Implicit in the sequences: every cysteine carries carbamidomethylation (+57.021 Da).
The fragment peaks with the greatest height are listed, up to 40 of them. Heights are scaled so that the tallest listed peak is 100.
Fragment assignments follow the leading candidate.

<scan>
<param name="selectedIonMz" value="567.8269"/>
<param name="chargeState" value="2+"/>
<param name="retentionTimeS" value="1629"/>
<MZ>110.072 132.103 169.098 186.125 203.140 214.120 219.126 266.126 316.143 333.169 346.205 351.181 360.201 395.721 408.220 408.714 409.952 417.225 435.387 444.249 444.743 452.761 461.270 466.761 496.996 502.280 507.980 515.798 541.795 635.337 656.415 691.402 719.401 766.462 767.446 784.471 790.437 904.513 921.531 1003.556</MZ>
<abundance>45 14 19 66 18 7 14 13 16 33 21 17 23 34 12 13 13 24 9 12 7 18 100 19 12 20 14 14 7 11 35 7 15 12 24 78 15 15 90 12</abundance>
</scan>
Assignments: 132.10 = y1 +L, 203.14 = y2 +A, 656.42 = y6, 784.47 = y7 +Q, 921.53 = y8 +H, 461.27 = y8(2+), 214.12 = b2 +NV, 351.18 = b3 +H, 635.34 = b5 +QR, 417.23 = b7(2+) +PT, 466.76 = b8(2+) +V, 1003.56 = b9 +A, 502.28 = b9(2+), 766.46 = y7-18, 767.45 = y7-17, 904.51 = y8-17, 452.76 = y8-17(2+), 333.17 = b3-18, 408.22 = b7-18(2+), 408.71 = b7-17(2+), 186.13 = a2, 266.13 = int HQ, 110.07 = Imm-H
Best hit: NVHQRPTVAL [secure]
Modifications: none; Monoisotopic mass: 1133.6305 Da; Precursor mass error: +7.7 ppm; Cleavages seen: 7 of 9; Protein: Enhancer of mRNA-decapping protein 3 (EDC3, Q96F86); Position in protein: 330-339; Observed mass: 1133.639 Da

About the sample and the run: Sampled organism(s): Homo sapiens. Precursor fragmentation: HCD.